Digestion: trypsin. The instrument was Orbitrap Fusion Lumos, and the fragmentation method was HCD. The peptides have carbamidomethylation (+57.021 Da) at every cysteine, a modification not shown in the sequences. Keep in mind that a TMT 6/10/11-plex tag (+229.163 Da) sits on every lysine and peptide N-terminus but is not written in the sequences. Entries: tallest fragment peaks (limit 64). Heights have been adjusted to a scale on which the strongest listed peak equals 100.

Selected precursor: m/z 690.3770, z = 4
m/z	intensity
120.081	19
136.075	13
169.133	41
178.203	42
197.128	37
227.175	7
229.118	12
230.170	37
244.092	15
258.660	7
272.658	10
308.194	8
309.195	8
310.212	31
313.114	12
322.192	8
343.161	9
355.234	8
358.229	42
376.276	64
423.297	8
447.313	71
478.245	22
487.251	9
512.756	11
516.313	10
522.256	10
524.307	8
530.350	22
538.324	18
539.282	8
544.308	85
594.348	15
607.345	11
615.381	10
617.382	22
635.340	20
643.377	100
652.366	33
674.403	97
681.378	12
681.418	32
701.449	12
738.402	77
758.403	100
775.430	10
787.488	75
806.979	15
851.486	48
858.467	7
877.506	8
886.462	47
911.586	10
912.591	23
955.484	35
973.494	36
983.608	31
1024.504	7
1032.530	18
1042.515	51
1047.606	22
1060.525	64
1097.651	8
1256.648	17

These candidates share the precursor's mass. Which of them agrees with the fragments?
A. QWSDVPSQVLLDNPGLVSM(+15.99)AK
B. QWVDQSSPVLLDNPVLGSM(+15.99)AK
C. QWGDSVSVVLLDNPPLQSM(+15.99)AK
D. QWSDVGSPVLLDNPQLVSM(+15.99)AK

QWVDQSSPVLLDNPVLGSM(+15.99)AK, candidate B. The b and y ion matches total 9 for A, 16 for B, 6 for C and 6 for D.

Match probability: 0.99
Labelled peaks: 169.133: PV-CO internal | 197.128: PV internal | 227.175: LL internal | 229.118: LD internal | 230.170: cleaved tag | 244.092: DQ internal | 310.212: PVL internal | 343.161: VDQ internal | 358.229: b1 | 376.276: y1 | 423.297: PVLL internal | 447.313: y2 | 516.313: a2 | 524.307: y8^2 | 530.350: y3-CH4SO | 538.324: PVLLD internal | 544.308: b2 | 594.348: y3 | 615.381: a3 | 617.382: y4-CH4SO | 643.377: b3 | 652.366: PVLLDN internal | 674.403: y5-CH4SO | 681.378: y4 | 738.402: y5 | 758.403: b4 | 787.488: y6-CH4SO | 851.486: y6 | 858.467: a5 | 886.462: b5 | 955.484: b6-H2O | 973.494: b6 | 983.608: y8-CH4SO | 1032.530: a7 | 1042.515: b7-H2O | 1047.606: y8 | 1060.525: b7 | 1097.651: y9-CH4SO | 1256.648: b9